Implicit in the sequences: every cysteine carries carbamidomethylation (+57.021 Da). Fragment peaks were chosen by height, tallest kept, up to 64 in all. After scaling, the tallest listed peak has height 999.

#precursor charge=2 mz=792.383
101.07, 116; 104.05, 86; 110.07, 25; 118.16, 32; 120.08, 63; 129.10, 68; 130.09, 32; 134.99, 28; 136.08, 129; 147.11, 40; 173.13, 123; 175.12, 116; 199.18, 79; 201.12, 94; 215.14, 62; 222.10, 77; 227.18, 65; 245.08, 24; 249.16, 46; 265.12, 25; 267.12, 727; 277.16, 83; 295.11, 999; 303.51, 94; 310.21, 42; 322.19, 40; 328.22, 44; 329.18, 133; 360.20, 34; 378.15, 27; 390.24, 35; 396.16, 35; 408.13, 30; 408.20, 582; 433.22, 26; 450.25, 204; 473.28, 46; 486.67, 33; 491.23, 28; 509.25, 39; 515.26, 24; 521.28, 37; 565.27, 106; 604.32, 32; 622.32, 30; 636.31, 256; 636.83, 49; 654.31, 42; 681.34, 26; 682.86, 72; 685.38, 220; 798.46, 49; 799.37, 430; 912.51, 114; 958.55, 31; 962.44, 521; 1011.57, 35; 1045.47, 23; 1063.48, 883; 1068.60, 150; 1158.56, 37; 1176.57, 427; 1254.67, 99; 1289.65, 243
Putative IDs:
1. MYLLTYYADQFR (0.99)
PTMs: none
Formula: C75H106N16O20S
Cleavages seen: 10 of 11
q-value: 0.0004
Precursor neutral mass: 1582.751 Da
Order not shown by the fragments: M1-Y2
Fragment assignments:
- y1, 175.12
- y2, 322.19
- y3, 450.25
- y4, 565.27
- y5, 636.31
- y6, 799.37
- y7, 962.44
- y8, 1063.48
- y9, 1176.57
- y10, 1289.65
- b2, 295.11
- b3, 408.20
- b4, 521.28
- b5, 622.32
- y3-NH3, 433.22
- y8-H2O, 1045.47
- y9-H2O, 1158.56
- b5-H2O, 604.32
- a2, 267.12
- internal LL-CO, 199.18
- internal LT, 215.14
- internal LL, 227.18
- internal YL-CO, 249.16
- internal TY, 265.12
- internal YL, 277.16
- internal LLT-H2O, 310.21
- internal LLT, 328.22
- internal YLL, 390.24
- immonium Q, 101.07
- immonium M, 104.05
- immonium F, 120.08
- immonium Y, 136.08

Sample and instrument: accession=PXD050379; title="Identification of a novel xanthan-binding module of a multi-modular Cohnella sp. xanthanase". The sample under study is from Cohnella sp. Experimental condition: strain: 56 VKM B-36720; genome: JAZDQE000000000; material: culture supernatant (secretome); extract: in-gel tryptic digest. Proteolytic enzyme: trypsin. Acquisition: HCD on Q Exactive HF.